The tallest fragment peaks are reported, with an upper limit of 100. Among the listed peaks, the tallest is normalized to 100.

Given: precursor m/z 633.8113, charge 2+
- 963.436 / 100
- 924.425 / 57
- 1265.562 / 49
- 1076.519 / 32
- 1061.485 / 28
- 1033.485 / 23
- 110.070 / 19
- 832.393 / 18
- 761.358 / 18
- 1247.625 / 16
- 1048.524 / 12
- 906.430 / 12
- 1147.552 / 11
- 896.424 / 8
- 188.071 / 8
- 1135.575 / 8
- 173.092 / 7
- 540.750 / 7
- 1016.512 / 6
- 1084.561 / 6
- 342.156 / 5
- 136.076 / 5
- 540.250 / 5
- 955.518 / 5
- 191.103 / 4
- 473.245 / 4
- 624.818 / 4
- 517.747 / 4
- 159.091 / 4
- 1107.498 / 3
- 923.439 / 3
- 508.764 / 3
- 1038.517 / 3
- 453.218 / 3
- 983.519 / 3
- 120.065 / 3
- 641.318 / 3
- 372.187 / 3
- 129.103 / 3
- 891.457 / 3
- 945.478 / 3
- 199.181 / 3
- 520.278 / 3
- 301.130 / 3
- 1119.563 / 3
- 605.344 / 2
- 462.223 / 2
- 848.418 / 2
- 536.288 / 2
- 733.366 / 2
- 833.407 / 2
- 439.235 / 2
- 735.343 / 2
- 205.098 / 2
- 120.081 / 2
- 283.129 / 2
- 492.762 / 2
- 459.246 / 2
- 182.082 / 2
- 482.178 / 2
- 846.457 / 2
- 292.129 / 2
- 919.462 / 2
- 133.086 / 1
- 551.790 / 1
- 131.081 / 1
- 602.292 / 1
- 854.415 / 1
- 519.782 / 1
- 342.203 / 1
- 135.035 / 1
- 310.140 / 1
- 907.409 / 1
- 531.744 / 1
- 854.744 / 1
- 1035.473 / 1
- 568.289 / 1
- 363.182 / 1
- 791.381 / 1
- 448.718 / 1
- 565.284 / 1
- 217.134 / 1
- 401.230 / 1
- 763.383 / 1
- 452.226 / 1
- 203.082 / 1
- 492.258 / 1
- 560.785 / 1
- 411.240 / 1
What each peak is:
y1 +T: 120.065
y2 +A: 191.103
y8: 735.343
y9 +R: 891.457
y10 +F: 1038.517
y11 +P: 1135.575
y11 2+: 568.289
b7: 791.381
b8 +G: 848.418
b9 +D: 963.436
b10 +I: 1076.519
b11 +A: 1147.552
y2-H2O: 173.092
b11-H2O 2+: 565.284
a10: 1048.524
a11: 1119.563
prec-H2O 2+: 624.818
internal PFR: 401.230
imm(F): 120.081
Match: MPFRTGTGDIAT 99%
Modifications: none
Chemical formula: C54H87N15O18S
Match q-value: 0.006
Protein's organism: Homo sapiens
Order not shown by the fragments: T5-T7

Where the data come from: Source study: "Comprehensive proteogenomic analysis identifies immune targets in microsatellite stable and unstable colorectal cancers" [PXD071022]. The sample was taken from Homo sapiens. Data were acquired on peptides that had not been treated with a protease. The instrument was Orbitrap Ascend.